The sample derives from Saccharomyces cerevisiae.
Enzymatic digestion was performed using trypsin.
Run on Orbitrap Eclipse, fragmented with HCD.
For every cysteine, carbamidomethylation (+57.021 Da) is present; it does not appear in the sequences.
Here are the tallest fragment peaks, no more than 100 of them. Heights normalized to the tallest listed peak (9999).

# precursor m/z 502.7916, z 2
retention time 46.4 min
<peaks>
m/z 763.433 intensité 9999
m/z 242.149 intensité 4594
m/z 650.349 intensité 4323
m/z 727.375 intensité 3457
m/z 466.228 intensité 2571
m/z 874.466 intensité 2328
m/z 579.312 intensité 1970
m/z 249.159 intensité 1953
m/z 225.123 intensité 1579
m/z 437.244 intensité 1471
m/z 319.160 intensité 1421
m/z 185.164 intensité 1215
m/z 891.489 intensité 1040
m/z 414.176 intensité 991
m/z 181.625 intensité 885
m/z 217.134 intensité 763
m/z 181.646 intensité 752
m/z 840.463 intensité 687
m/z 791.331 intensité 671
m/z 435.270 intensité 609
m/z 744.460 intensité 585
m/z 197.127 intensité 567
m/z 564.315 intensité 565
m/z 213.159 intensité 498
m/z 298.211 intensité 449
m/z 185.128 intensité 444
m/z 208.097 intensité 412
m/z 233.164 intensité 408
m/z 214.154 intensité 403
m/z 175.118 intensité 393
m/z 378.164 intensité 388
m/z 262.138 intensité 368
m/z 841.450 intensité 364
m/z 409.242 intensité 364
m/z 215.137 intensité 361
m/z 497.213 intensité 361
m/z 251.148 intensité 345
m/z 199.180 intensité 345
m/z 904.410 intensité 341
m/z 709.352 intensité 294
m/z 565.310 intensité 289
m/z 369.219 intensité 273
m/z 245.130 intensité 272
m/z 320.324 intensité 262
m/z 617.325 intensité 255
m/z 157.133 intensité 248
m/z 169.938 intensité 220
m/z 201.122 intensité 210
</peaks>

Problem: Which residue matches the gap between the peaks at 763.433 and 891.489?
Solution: The gap is 128.056, which matches glutamine (Q), residue mass 128.059.

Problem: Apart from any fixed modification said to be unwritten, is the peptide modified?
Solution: No, nothing to report.

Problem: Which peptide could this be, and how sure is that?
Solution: LQIALFGDK
Posterior probability: 0.99

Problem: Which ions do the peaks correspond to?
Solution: y2+ = 262.138 | y3+ = 319.160 | y4+ = 466.228 | y5+ = 579.312 | y6+ = 650.349 | y7+ = 763.433 | y8+ = 891.489 | b2+ = 242.149 | y8-NH3+ = 874.466 | y8-H2O++ = 437.244 | b2-NH3+ = 225.123 | b4-NH3+ = 409.242 | b8-H2O+ = 840.463 | b8-NH3+ = 841.450 | a2+ = 214.154 | IA-CO internal = 157.133 | IA internal = 185.128 | IAL internal = 298.211

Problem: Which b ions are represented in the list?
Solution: b2.

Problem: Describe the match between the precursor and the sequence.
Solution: The theoretical m/z is 502.7924, which gives an error of -1.6 ppm.

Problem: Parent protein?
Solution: Protein FMP27, mitochondrial (FMP27, Q06179), residues 705 to 713.

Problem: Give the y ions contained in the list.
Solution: y2, y3, y4, y5, y6, y7 and y8.